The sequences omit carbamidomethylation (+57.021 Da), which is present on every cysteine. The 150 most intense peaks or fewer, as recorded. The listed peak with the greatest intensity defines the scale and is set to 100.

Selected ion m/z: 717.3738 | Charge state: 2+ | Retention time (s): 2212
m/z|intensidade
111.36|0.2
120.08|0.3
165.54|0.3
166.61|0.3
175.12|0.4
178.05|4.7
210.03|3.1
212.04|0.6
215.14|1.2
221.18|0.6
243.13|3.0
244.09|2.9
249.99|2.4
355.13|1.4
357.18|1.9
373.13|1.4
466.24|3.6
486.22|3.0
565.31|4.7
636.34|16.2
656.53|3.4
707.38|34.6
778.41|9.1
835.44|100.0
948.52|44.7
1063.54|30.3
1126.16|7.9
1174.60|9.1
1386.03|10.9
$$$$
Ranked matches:
- IEQDLGAAAVYAGR, 0.99
Chemical formula: C62H100N18O21 | Calculated monoisotopic mass: 1432.7310 Da | Mass error: +1.4 ppm | Backbone bonds with an ion: 10 of 13 | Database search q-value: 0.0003 | Source protein: Enolase (eno, A0AAI8ZJK3) | Observed mass: 1432.733 Da | Residues the ladder does not order: I1-E2, Y11-G13
Peak labels:
175.12  y(1)
466.24  y(4)
565.31  y(5)
636.34  y(6)
707.38  y(7)
778.41  y(8)
835.44  y(9)
948.52  y(10)
1063.54  y(11)
243.13  b(2)
486.22  b(4)
1174.60  y(12)-NH3
215.14  a(2)
244.09  int(QD)
355.13  int(EQD-H2O)
373.13  int(EQD)

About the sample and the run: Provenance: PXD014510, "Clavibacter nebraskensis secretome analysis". The sample is from Clavibacter nebraskensis NCPPB 2581. Sample details: material: bacterial secretome; strain: DOAB232 (weakly aggressive); medium: tomato xylem sap (non-host). Proteins were proteolysed with trypsin. Instrument | Q Exactive.